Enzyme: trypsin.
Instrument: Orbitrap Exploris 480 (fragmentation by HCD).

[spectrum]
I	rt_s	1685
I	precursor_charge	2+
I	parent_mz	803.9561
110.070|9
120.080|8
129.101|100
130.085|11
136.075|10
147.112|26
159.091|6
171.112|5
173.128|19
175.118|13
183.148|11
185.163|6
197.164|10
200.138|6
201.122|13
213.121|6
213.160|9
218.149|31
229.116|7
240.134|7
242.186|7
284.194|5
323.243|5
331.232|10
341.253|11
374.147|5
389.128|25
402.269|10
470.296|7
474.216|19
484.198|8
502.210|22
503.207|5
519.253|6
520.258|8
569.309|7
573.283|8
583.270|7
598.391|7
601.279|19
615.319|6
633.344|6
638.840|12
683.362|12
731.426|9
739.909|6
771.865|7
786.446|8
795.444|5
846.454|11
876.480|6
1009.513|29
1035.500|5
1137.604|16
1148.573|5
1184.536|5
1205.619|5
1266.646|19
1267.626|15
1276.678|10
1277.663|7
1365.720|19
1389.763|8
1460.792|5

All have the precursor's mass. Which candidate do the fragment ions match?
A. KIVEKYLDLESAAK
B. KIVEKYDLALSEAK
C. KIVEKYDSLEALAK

Choose C, KIVEKYDSLEALAK.

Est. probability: 0.99
Ion assignments: 147.112 (y1 +K) | 218.149 (y2 +A) | 331.232 (y3 +L) | 402.269 (y4 +A) | 731.426 (y7 +SLE) | 846.454 (y8 +D) | 1009.513 (y9 +Y) | 1137.604 (y10 +K) | 569.309 (y10^2) | 1266.646 (y11 +E) | 1365.720 (y12 +V) | 683.362 (y12^2) | 739.909 (y13^2 +I) | 242.186 (b2 +KI) | 341.253 (b3 +V) | 470.296 (b4 +E) | 598.391 (b5 +K) | 876.480 (b7 +YD) | 1276.678 (b11) | 638.840 (b11^2) | 1389.763 (b12 +L) | 1460.792 (b13 +A) | 129.101 (y1-18) | 130.085 (y1-17) | 200.138 (y2-18) | 201.122 (y2-17) | 323.243 (b3-18) | 795.444 (prec-17^2) | 185.163 (internal-IV-28) | 213.160 (internal-IV) | 229.116 (internal-VE) | 136.075 (Y immonium)